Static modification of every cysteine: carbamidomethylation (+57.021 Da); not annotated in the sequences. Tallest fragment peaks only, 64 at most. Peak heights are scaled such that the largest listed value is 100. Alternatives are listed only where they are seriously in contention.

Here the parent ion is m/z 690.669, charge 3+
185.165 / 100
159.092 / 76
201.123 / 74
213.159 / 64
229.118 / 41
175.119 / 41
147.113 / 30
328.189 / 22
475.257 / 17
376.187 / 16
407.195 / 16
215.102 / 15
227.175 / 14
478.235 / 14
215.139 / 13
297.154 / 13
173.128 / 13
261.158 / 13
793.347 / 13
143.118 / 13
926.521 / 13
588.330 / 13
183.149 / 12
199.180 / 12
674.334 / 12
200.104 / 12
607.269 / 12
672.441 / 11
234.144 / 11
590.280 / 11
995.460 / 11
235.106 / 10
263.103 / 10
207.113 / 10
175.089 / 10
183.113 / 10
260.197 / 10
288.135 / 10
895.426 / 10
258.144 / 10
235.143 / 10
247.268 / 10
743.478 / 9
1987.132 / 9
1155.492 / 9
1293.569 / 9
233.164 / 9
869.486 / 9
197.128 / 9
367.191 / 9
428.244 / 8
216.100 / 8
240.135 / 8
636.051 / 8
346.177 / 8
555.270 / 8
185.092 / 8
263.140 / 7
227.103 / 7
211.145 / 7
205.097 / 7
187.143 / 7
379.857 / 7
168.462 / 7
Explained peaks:
ion	m/z
y1 +K	147.11
y3 +ME	407.20
y4 +A	478.24
y5 +E	607.27
y6 +W	793.35
y8 +TT	995.46
y9 +C	1155.49
b2 +VI	213.16
b4 +FD	475.26
b5 +I	588.33
y2-H2O	258.14
a2	185.17
internal-IFD	376.19
imm. W	159.09
Rank 1: VIFDIVDLCTTWEAMEK, probability 99%
Mods: only the fixed ones
Monoisotopic mass: 2068.9850 Da
Intensity explained: 39%
Cleavages seen: 10 of 16
Protein: Aldo-keto reductase family 1 member C3 (AKR1C3, P42330)
Location: 137-153
Taxon: Homo sapiens
Precursor neutral mass: 2068.985 Da
Order not fixed by the main ion series: V1-I2, F3-D4, V6-L8, M15-E16

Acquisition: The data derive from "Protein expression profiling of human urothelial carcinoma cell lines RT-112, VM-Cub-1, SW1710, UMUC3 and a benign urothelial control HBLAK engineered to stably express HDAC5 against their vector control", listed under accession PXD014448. Derived from Homo sapiens. Recorded for this sample: strain: RT-112; material: cultured cells; genotype: empty vector control; health: urothelial carcinoma; medium: DMEM GlutaMAX with 10% fetal calf serum. Protease: trypsin. Peptides were fragmented with HCD and the spectra were recorded on Q Exactive.